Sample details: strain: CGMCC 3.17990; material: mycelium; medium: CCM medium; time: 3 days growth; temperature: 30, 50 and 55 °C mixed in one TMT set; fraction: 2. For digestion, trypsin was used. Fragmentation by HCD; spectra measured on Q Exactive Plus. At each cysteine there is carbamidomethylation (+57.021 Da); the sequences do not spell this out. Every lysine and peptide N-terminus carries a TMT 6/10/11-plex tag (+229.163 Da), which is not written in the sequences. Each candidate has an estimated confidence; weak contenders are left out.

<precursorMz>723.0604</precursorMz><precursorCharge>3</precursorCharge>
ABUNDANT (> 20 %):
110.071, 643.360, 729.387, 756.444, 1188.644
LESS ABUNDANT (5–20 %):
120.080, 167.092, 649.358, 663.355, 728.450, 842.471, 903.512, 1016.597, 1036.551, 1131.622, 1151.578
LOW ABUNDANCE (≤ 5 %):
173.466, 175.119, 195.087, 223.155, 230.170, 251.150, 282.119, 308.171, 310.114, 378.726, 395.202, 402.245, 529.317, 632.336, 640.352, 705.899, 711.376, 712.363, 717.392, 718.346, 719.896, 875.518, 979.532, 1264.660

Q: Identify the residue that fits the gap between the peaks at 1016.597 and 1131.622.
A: The peaks are 115.025 apart, matching aspartate (D) with residue mass 115.027.

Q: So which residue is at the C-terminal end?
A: R = arginine.

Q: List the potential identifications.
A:
- EGINIFLDGHIPTENLR 99%

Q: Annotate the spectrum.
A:
  175.12 y1 +R
  402.25 y3 +NL
  632.34 y5 +TE
  729.39 y6 +P
  842.47 y7 +I
  979.53 y8 +H
  1036.55 y9 +G
  1151.58 y10 +D
  1264.66 y11 +L
  529.32 b3 +EGI
  643.36 b4 +N
  756.44 b5 +I
  903.51 b6 +F
  1016.60 b7 +L
  1131.62 b8 +D
  1188.64 b9 +G
  663.36 b10++ +H
  719.90 b11++ +I
  711.38 y6-H2O
  712.36 y6-NH3
  728.45 a5
  875.52 a6
  167.09 int GH-CO
  195.09 int GH
  223.16 int HI-CO
  251.15 int HI
  308.17 int GHI
  310.11 int DGH
  110.07 H immonium
  120.08 F immonium
  230.17 tag ion

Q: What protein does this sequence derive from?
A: Translation initiation factor RLI1 (RLI1, G0SEV9, Chaetomium thermophilum), residues 310 to 326.